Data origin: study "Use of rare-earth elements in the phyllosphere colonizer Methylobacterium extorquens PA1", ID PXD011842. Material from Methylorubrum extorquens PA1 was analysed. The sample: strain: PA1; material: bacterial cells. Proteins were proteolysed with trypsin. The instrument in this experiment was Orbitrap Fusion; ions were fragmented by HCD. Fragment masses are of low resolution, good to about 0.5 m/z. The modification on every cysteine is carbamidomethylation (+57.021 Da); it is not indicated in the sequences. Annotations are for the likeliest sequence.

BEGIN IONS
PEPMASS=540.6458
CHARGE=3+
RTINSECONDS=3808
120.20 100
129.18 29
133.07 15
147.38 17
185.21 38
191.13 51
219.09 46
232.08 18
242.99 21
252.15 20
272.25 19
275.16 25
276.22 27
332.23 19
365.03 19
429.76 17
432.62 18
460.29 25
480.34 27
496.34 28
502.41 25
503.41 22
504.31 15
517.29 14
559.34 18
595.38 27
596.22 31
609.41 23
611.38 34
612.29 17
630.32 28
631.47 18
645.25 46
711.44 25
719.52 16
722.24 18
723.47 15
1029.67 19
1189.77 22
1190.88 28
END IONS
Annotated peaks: 275.16 -> y2 +KK; 517.29 -> y4 +LE; 630.32 -> y5 +L; 272.25 -> y7^3 +AL; 1029.67 -> y9 +TN; 1189.77 -> y10 +C; 595.38 -> y10^2; 645.25 -> y11^2 +V; 219.09 -> b2 +FA; 332.23 -> b3 +I; 191.13 -> a2; 120.20 -> Imm-F
Leading candidate: FAIVCTNALLLEKK, 99%
Molecular formula: C74H126N18O20S
Precursor error: +2.4 ppm
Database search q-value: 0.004
From protein: Adenosyl-hopene transferase HpnH (hpnH, A0A1S1P3Y7)
Taxon: Methylorubrum extorquens
Neutral mass: 1618.916 Da
Order not fixed by the main ion series: F1-A2, T6-N7, A8-L9, L11-E12